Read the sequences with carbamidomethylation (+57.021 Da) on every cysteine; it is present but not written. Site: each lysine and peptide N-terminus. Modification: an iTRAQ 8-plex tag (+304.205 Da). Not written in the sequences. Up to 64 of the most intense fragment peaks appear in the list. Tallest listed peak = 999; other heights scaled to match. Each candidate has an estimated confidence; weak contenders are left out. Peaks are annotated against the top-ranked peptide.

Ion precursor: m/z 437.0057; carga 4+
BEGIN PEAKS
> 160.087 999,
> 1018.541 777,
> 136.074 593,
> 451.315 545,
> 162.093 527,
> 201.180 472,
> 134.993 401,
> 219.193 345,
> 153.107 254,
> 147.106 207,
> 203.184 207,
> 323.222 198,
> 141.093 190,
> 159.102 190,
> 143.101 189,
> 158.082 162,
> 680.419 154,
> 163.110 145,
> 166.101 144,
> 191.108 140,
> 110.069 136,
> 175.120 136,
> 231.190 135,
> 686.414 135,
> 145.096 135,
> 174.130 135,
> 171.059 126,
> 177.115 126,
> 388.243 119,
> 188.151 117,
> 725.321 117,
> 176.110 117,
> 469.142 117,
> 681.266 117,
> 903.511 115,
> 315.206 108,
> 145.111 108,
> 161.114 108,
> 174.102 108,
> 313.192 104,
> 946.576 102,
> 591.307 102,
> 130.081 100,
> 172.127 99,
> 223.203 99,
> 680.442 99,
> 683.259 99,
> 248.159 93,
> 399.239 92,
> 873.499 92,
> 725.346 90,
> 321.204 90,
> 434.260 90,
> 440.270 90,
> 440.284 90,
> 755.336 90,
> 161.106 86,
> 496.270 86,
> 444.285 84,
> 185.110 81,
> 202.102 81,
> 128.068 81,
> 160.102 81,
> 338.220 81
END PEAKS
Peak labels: Y immonium 136.07, y1+ 451.32, b7++ 591.31, b3-NH3+ 686.41, b5+ 903.51, b6+ 1018.54
Leading candidate: RLEAEDYLK
Match confidence: firm
Elemental formula: C64[13C]14H129N19[15N]2O23 | Theoretical neutral mass: 1743.9981 Da | Share of listed intensity explained: 20% | From protein: Phosphoinositide 3-kinase regulatory subunit 4 (Pik3r4, Q8VD65) | Protein's organism: Mus musculus | Observed mass: 1743.994 Da | Order taken from the database: R1-E5

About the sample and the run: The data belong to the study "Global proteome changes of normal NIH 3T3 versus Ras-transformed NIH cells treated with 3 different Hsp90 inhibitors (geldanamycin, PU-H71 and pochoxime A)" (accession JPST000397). Sample species: Mus musculus. The sample: material: cultured fibroblast cells; time: 24 h treatment; medium: DMEM with 10% fetal bovine serum; mixed in run: normal NIH-3T3 and Ras-transformed NIH-3T3 cells treated with vehicle (DMSO), geldanamycin, PU-H71 or pochoxime A. Enzyme: trypsin. Measurements were performed with TripleTOF 5600 as the instrument.